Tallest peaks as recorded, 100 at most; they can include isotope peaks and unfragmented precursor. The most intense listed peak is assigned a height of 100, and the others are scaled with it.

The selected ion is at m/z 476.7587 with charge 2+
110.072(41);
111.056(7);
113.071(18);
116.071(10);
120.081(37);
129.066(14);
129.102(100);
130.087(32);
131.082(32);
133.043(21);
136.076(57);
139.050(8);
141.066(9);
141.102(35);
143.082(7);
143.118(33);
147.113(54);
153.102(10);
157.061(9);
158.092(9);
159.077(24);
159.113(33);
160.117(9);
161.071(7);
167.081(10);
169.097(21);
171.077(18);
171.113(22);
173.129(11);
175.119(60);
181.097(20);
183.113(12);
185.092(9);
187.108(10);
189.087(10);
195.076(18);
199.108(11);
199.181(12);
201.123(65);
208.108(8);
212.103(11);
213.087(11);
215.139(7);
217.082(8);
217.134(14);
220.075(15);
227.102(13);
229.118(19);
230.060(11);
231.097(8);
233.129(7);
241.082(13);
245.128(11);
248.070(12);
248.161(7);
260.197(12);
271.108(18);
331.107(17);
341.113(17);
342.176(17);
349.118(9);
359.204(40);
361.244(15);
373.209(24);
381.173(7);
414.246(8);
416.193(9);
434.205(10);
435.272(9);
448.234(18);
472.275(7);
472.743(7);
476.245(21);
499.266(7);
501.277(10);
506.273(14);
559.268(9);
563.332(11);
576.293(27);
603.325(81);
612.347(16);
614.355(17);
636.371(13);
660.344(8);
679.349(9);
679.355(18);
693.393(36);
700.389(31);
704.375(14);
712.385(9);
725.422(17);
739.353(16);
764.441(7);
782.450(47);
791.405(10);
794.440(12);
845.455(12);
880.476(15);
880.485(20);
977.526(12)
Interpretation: ASTGFQTIK (highly likely)
Precursor error: +0.3 ppm; Share of listed intensity explained: 21%; Bonds covered: 6 of 8; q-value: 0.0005; Observed mass: 951.503 Da; Termini: one end was not made by the enzyme; Stretches of unproven order: A1-S2, F5-Q6
Annotated peaks: y1 (147.113), y2 (260.197), y3 (361.244), y5 (636.371), y6 (693.393), y7 (794.440), b2 (159.077), y1-H2O (129.102), y1-NH3 (130.087), y4-NH3 (472.275), b2-H2O (141.066), a2 (131.082), Imm-F (120.081)

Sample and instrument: The study's record names Spodoptera frugiperda and Trichoplusia ni. Sample conditions: strain: Sf21; material: cells; extract: tryptic peptides, high pH reversed-phase prefractionated; method: MaxQuant Andromeda peak list, HCD FTMS. Digestion enzyme: trypsin. Processing: isotope clusters collapsed and converted to charge 1; other peaks left as measured.